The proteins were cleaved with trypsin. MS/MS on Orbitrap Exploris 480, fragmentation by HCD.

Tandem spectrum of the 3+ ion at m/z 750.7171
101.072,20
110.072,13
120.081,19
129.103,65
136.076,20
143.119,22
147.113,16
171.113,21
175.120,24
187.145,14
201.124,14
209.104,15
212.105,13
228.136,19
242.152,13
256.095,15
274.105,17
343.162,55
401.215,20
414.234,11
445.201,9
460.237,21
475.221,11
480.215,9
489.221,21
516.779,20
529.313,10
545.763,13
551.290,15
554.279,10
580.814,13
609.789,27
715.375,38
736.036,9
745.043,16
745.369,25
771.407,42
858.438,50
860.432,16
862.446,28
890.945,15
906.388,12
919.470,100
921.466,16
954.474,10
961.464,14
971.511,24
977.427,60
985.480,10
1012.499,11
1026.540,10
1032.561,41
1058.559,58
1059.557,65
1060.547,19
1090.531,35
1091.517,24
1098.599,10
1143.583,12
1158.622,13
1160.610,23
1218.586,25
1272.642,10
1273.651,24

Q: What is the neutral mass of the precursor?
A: A neutral mass of 2249.129 Da follows from (m/z − 1.00728) × 3.

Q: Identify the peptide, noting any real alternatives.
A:
- TPERDGYSAIQLGFGEKPER [firm]

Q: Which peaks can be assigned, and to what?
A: 101.07 -> immonium Q | 120.08 -> immonium F | 136.08 -> immonium Y | 171.11 -> a2+ | 175.12 -> y1+ | 242.15 -> IQ internal | 401.22 -> y3+ | 460.24 -> y8++ | 480.22 -> b9-H2O++ | 489.22 -> b9++ | 516.78 -> y9++ | 529.31 -> y4+ | 545.76 -> b10++ | 580.81 -> y10++ | 609.79 -> b11++ | 715.38 -> y6+ | 745.04 -> parent-NH3+++ | 862.45 -> y7+ | 906.39 -> b8+ | 919.47 -> y8+ | 977.43 -> b9+ | 1032.56 -> y9+ | 1090.53 -> b10+ | 1143.58 -> y10-NH3+ | 1160.61 -> y10+ | 1218.59 -> b11+